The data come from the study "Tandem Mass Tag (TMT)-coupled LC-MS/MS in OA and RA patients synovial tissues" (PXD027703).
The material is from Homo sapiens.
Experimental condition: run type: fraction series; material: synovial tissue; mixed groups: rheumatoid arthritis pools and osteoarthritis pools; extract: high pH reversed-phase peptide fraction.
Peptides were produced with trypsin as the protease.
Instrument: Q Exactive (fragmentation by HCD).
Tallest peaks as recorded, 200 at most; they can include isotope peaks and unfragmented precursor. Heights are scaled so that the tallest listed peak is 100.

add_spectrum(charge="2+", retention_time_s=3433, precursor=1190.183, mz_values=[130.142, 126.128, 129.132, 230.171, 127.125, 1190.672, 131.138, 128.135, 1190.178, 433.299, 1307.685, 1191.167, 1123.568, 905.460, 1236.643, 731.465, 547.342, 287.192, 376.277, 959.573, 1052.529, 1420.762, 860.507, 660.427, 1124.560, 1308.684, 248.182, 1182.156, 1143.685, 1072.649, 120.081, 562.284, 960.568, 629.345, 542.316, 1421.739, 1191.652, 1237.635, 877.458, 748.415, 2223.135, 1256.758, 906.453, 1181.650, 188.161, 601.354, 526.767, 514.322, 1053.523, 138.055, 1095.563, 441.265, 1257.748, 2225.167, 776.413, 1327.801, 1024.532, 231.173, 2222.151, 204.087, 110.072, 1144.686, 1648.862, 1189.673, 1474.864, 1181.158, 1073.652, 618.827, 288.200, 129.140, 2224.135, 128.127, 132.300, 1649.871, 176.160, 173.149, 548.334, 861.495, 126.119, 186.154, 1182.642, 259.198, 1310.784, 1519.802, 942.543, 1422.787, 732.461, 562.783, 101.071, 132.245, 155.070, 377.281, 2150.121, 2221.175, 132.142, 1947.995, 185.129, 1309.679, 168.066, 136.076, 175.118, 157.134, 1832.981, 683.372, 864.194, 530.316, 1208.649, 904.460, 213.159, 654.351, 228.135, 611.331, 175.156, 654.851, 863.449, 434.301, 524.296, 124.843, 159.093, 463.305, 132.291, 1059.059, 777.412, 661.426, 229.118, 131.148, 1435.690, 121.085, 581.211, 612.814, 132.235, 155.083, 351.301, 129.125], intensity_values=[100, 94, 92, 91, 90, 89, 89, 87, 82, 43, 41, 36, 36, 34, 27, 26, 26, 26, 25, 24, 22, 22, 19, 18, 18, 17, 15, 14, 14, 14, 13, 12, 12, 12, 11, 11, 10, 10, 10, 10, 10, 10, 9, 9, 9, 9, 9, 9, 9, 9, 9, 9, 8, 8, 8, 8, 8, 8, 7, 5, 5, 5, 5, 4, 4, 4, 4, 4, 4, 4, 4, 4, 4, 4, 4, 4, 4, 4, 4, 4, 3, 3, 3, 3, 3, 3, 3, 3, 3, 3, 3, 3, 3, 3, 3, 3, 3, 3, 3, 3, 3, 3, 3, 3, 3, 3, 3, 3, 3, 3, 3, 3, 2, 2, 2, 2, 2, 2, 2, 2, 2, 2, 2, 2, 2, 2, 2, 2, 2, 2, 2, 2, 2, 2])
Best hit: [TMT6plex]-GPGTSFEFALAIVEALNGK[TMT6plex] (prob. 90%)
Theoretical neutral mass: 2378.3251 Da; Explained intensity: 85%; Protein match: Parkinson disease protein 7 (PARK7, Q99497); Position in protein: 157-175; Taxon: Homo sapiens; Measured neutral mass: 2378.351 Da
Annotated peaks: 120.081 (imm F) | 121.085 (imm F M+1) | 126.119 (reporter) | 126.128 (reporter) | 127.125 (reporter) | 128.127 (reporter) | 128.135 (reporter) | 129.125 (reporter) | 129.132 (reporter) | 129.140 (reporter) | 130.142 (reporter) | 131.138 (reporter) | 131.148 (reporter) | 132.142 (reporter M+1) | 155.083 (int. PG) | 157.134 (int. AL-CO) | 185.129 (int. AL) | 213.159 (int. IV) | 228.135 (int. LN) | 229.118 (int. VE) | 230.171 (whole tag) | 231.173 (whole tag M+1) | 259.198 (a1) | 287.192 (b1) | 376.277 (y1) | 377.281 (y1 M+1) | 433.299 (y2) | 434.301 (y2 M+1) | 441.265 (b3) | 514.322 (a4) | 524.296 (b4-H2O) | 530.316 (y3-NH3) | 542.316 (b4) | 547.342 (y3) | 601.354 (a5) | 611.331 (b5-H2O) | 629.345 (b5) | 660.427 (y4) | 661.426 (y4 M+1) | 731.465 (y5) | 748.415 (a6) | 776.413 (b6) | 777.412 (b6 M+1) | 860.507 (y6) | 877.458 (a7) | 905.460 (b7) | 942.543 (y7-NH3) | 959.573 (y7) | 960.568 (y7 M+1) | 1024.532 (a8) | 1052.529 (b8) | 1053.523 (b8 M+1) | 1072.649 (y8) | 1073.652 (y8 M+1) | 1095.563 (a9) | 1123.568 (b9) | 1143.685 (y9) | 1144.686 (y9 M+1) | 1181.158 (prec-H2O++) | 1181.650 (prec-NH3++) | 1182.156 (prec-NH3++ M+1) | 1190.178 (prec++) | 1190.672 (prec++ M+1) | 1191.167 (prec++ M+2) | 1208.649 (a10) | 1236.643 (b10) | 1237.635 (b10 M+1) | 1256.758 (y10) | 1307.685 (b11) | 1308.684 (b11 M+1) | 1309.679 (b11 M+2) | 1310.784 (y11-NH3) | 1327.801 (y11) | 1420.762 (b12) | 1474.864 (y12) | 1648.862 (b14) | 1649.871 (b14 M+1) | 1832.981 (b16)